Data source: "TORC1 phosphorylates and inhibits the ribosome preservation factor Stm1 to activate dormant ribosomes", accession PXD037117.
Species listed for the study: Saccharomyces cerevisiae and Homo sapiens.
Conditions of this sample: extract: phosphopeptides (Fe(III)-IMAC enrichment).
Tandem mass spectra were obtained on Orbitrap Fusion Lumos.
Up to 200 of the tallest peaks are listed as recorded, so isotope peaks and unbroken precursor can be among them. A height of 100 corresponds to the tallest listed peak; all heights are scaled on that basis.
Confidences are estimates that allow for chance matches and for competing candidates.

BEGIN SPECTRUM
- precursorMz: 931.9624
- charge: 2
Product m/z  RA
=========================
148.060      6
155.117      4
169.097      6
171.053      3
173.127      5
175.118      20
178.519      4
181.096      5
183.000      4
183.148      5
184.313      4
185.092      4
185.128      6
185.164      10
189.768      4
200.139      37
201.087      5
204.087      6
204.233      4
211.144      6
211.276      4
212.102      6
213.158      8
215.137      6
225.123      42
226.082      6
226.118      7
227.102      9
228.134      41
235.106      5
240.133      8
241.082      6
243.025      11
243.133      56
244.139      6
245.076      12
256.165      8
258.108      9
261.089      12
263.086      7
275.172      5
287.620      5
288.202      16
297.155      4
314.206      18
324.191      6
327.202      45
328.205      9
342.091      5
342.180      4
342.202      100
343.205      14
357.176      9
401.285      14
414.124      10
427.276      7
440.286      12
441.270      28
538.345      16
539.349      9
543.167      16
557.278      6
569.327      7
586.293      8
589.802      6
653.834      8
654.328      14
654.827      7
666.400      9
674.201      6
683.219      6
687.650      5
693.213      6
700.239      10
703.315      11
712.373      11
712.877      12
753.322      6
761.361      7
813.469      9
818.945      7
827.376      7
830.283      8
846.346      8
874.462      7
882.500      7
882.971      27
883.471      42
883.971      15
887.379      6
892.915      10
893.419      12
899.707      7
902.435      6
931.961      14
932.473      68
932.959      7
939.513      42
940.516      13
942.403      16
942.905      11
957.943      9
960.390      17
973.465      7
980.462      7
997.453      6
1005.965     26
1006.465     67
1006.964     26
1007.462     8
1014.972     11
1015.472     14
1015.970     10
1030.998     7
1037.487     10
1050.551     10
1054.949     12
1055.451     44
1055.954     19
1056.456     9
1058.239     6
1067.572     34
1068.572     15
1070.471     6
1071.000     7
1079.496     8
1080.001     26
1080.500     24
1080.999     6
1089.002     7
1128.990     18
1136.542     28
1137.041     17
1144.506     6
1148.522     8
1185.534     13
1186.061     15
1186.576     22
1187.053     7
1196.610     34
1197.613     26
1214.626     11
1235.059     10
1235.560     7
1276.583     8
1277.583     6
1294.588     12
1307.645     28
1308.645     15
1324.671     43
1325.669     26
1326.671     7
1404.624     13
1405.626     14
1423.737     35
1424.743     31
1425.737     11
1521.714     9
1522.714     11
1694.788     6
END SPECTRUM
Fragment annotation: y1 +R (175.118), y2 +L (288.202), y3 +I (401.285), y4 +H (538.345), y5 +Q (666.400), y6 +F (813.469), y7 +S(ph) (980.462), y8 +G (1037.487), y10 +EQ (1294.588), y12 +VQ (1521.714), y12 2+ (761.361), b2 +(ac)-SL (243.133), b3 +V (342.202), b4 +V (441.270), b5 +Q (569.327), y8-H3PO4 (939.513), y9-H3PO4 (1067.572), y9-NH3 (1148.522), y10-H3PO4 (1196.610), y10-H2O (1276.583), y11-H3PO4 (1324.671), y11-H2O (1404.624), y11-NH3 (1405.626), y11-NH3 2+ (703.315), y12-H3PO4 (1423.737), y12-H3PO4 2+ (712.373), b2-H2O (225.123), b3-H2O (324.191), a2 (215.137), a3 (314.206), precursor-H3PO4 2+ (882.971), precursor 2+ (931.961), internal-LV-CO (185.164), internal-VQ-CO (200.139), internal-LV (213.158), internal-VQ (228.134), internal-QE (258.108), internal-VVQ (327.202), internal-VQE (357.176), internal-LVVQ (440.286), b2 M+1 (244.139), internal-VVQ M+1 (328.205), b3 M+1 (343.205), y4 M+1 (539.349), y12-H3PO4 2+ M+1 (712.877), precursor-H3PO4 2+ M+1 (883.471), precursor-H3PO4 2+ M+2 (883.971), y8-H3PO4 M+1 (940.516), y9-H3PO4 M+1 (1068.572), y10-H3PO4 M+1 (1197.613), y10-H2O M+1 (1277.583), y11-H3PO4 M+1 (1325.669), y11-H3PO4 M+2 (1326.671), y12-H3PO4 M+1 (1424.743), y12-H3PO4 M+2 (1425.737), y12 M+1 (1522.714)
Peptide: (ac)-SLVVQEQGS(ph)FQHILR (secure, 99%)
Precursor mass error: +0.8 ppm
Explained intensity: 50%
Backbone bonds with an ion: 12 of 14
Precursor neutral mass: 1861.910 Da
Residues whose order the peaks leave open: S1-L2, E6-Q7